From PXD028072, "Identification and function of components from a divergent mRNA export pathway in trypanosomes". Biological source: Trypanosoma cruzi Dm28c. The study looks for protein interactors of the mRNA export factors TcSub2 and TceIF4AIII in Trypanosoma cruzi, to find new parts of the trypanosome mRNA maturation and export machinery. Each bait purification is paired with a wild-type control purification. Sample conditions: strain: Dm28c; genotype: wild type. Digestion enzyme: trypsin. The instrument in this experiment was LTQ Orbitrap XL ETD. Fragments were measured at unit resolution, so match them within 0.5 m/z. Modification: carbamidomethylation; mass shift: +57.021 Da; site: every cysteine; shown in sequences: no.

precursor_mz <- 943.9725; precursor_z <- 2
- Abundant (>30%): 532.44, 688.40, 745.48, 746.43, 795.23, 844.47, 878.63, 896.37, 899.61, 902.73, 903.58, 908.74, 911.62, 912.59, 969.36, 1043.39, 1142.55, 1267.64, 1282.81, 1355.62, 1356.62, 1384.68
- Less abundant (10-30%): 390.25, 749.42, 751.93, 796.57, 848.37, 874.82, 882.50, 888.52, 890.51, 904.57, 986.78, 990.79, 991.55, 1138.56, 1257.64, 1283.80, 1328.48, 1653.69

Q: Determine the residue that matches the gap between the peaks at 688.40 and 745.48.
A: The interval measures 57.08 and matches glycine (G), residue mass 57.02.

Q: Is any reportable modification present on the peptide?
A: Yes, list an acetaldehyde adduct on the N-terminus and oxidation on M8.

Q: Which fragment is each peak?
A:
| m/z | ion |
|---|---|
| 390.25 | y4 |
| 532.44 | y6 +AA |
| 688.40 | y8 +GV |
| 745.48 | y9 +G |
| 844.47 | y10 +V |
| 991.55 | y11 +M[Oxidation] |
| 1138.56 | y12 +F |
| 1267.64 | y13 +E |
| 874.82 | y17^2 |
| 749.42 | b6 |
| 896.37 | b7 +F |
| 1043.39 | b8 +M[Oxidation] |
| 1142.55 | b9 +V |
| 1355.62 | b12 +GGV |
| 1653.69 | b16 |
| 746.43 | y9 isotope |
| 1356.62 | b12 isotope |

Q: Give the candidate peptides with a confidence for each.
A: {"[Delta:H(2)C(2)]-LGFFEEFM[Oxidation]VGGVAAGVSK": 0.85}